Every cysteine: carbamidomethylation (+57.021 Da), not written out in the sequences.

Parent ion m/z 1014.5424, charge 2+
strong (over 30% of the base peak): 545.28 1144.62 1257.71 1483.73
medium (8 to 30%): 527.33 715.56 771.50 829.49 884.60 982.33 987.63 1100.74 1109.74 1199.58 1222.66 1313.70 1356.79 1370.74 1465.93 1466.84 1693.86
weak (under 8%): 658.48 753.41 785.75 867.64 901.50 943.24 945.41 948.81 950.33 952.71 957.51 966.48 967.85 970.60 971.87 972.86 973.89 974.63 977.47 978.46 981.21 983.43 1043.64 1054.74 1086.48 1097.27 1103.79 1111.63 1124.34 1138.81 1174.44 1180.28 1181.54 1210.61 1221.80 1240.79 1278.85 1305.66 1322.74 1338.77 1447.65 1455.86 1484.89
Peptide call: LIEGMQVLEWNGIPLTSK
Probability: 99%
Close rivals: none in contention
Modified residues: none | Molecular formula: C92H150N22O27S | Monoisotopic mass: 2027.0761 Da | Share of listed intensity explained: 63% | Bonds covered: 9 of 17 | Observed mass: 2027.070 Da
Identified fragments: 527.33 -> y5-H2O+ or b5-NH3+, 545.28 -> y5+, 658.48 -> y6+, 715.56 -> y7+, 753.41 -> b7-H2O+, 771.50 -> b7+, 829.49 -> y8+, 867.64 -> b8-NH3+, 884.60 -> b8+, 901.50 -> y16++, 1144.62 -> y10+, 1181.54 -> b10-H2O+, 1199.58 -> b10+, 1257.71 -> y11+, 1313.70 -> b11+, 1338.77 -> y12-H2O+, 1356.79 -> y12+, 1370.74 -> b12+, 1455.86 -> a13+, 1465.93 -> b13-H2O+, 1466.84 -> y13-H2O+ or b13-NH3+, 1483.73 -> b13+, 1693.86 -> b15+

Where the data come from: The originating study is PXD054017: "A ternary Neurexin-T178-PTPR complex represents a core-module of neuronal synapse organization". The study's record names Mus musculus and Rattus norvegicus. Protease used: trypsin. Ions fragmented via CID. Fragment masses are of low resolution, good to about 0.5 m/z.